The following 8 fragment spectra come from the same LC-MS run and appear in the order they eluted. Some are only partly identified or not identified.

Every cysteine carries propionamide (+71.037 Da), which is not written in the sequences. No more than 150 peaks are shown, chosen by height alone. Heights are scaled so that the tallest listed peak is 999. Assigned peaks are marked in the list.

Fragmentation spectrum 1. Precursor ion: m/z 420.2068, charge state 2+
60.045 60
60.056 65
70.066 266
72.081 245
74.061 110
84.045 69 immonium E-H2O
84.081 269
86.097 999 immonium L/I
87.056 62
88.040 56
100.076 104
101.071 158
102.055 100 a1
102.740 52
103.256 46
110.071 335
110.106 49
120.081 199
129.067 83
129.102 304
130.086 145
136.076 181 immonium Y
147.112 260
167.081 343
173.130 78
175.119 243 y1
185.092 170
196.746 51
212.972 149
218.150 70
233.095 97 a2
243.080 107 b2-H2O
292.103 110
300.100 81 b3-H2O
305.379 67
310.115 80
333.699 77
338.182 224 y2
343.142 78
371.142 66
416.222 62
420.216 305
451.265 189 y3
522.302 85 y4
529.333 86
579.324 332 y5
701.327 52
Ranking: {"EMGALYR": "firm"}
Precursor error: -2.0 ppm
Backbone bonds with an ion: 5 of 6
Taxon: Bos taurus
Order taken from the database: E1-M2

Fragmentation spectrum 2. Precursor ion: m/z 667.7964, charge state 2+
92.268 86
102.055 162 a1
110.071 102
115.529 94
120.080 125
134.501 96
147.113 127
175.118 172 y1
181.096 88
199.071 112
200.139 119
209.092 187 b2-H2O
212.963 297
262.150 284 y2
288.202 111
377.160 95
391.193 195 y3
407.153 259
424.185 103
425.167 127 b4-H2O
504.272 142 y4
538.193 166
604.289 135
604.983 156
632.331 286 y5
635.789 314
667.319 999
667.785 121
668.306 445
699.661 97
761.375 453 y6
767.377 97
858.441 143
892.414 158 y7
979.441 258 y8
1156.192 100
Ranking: {"EPESMEQLESR": "firm"}
Precursor error: -2.8 ppm
Backbone bonds with an ion: 8 of 10
Taxon: Bos taurus
Order taken from the database: E1-E3

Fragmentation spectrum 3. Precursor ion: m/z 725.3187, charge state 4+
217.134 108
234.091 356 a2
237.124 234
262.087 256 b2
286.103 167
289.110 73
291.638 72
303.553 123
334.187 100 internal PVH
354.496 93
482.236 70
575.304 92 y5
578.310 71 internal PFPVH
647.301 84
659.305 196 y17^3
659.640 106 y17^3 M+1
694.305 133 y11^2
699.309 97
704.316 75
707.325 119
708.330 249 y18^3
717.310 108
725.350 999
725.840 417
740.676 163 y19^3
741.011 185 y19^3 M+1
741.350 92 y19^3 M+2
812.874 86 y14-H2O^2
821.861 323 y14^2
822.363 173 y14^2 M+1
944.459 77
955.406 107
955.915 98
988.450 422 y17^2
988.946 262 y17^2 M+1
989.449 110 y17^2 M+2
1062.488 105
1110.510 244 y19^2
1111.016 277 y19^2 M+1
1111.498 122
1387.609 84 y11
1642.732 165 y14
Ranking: {"SCESNSPFPVHPGTPECCTHEGLEK": "good"}
Precursor error: +1.3 ppm
Backbone bonds with an ion: 7 of 24
Order taken from the database: S1-C2, E3-S6, P9-H11, P12-T14, P15-H20, E21-K25

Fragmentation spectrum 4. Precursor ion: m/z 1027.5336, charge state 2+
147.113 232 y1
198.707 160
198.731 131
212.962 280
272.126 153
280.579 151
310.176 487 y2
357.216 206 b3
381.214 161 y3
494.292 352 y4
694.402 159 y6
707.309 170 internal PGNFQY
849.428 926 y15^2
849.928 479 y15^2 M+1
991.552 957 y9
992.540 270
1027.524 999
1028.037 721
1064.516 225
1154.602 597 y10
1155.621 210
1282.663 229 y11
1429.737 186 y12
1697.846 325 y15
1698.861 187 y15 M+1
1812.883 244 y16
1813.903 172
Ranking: {"LKDPGNFQYPAETVLAYK": "firm"}
Precursor error: +0.3 ppm
Backbone bonds with an ion: 11 of 17
Taxon: Bos taurus
Order taken from the database: L1-K2, P4-N6, P10-E12, T13-V14

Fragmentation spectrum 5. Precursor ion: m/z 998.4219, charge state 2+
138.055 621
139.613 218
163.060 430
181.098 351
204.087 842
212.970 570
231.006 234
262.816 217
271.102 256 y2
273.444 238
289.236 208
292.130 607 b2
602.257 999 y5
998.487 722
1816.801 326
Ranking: {"YQQGGNEDEIM[Oxidation]LPSFHD": "tentative"}

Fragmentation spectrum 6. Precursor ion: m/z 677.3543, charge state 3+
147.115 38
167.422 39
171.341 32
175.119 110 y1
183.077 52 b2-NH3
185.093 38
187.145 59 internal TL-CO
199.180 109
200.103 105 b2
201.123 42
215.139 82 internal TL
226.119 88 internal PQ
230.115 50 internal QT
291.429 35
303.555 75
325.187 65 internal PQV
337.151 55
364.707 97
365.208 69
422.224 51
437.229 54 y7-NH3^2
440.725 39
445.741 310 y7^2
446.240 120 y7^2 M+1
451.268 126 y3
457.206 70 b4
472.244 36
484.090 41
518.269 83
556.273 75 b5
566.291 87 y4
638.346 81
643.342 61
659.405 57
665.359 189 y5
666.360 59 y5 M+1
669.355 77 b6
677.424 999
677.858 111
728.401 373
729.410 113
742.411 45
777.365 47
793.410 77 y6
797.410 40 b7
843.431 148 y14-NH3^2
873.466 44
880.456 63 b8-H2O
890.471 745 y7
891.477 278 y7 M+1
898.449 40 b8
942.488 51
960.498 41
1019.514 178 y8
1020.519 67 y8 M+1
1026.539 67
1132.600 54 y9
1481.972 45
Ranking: {"AQQEVLQTLEPQVDYLR": "firm"}
Precursor error: -3.4 ppm
Backbone bonds with an ion: 13 of 16
Taxon: Bos taurus
Order taken from the database: A1-Q2, Q3-E4, Y15-L16

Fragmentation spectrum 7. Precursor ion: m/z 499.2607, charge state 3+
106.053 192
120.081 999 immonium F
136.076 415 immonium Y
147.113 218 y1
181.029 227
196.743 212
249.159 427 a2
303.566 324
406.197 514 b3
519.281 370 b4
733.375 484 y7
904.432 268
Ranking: {"YIELPFGSEEALK": "good"}
Precursor error: -0.2 ppm
Backbone bonds with an ion: 4 of 12
Taxon: Bos taurus
Order taken from the database: Y1-E3, P5-F6, G7-L12

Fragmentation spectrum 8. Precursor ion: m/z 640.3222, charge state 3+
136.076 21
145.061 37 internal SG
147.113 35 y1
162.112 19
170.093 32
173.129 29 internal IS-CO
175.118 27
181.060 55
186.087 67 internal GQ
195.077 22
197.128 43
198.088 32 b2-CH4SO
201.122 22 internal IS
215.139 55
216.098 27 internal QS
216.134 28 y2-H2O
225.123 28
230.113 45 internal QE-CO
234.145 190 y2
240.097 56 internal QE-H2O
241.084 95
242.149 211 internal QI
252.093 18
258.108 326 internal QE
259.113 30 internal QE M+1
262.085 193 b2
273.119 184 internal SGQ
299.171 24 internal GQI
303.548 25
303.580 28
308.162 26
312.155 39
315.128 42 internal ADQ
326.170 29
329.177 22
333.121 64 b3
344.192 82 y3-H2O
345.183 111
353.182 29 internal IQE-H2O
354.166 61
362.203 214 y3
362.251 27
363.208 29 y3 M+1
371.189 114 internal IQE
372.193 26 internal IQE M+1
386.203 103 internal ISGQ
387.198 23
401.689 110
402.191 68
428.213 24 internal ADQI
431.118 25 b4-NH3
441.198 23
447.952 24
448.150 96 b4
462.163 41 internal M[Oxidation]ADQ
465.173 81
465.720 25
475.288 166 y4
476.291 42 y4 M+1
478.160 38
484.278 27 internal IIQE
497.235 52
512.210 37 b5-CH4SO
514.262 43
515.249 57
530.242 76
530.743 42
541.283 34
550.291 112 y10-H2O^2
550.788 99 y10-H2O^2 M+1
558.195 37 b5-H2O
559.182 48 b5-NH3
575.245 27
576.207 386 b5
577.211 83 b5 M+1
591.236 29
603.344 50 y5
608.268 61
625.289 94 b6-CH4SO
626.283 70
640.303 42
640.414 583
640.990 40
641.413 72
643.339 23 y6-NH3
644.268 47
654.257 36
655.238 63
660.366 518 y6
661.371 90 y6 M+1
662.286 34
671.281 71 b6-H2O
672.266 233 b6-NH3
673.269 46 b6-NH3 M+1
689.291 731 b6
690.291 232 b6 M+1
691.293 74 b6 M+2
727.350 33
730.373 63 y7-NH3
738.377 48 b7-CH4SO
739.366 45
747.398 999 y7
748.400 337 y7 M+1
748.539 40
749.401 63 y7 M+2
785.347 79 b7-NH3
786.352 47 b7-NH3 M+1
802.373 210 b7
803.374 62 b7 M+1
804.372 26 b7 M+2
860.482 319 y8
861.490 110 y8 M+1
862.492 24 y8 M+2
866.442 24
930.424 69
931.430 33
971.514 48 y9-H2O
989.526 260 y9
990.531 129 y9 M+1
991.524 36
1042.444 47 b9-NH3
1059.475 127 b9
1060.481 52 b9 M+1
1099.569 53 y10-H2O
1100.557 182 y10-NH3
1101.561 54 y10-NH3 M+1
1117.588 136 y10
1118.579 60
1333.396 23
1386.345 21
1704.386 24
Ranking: {"NM[Oxidation]ADQIIQEISGQIQSK": "firm"}
Precursor error: -0.9 ppm
Backbone bonds with an ion: 15 of 16
Taxon: Bos taurus
Order taken from the database: N1-M2

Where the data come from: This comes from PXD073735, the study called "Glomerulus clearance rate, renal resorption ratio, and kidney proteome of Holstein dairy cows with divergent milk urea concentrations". organism=Bos taurus. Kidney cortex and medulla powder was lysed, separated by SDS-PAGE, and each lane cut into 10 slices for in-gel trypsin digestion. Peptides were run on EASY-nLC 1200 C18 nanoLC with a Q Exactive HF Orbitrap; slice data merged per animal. Recorded for this sample: strain: German Holstein; material: kidney cortex and medulla; medium: total mixed ration, 15% crude protein. Enzyme: trypsin. Run on Q Exactive HF.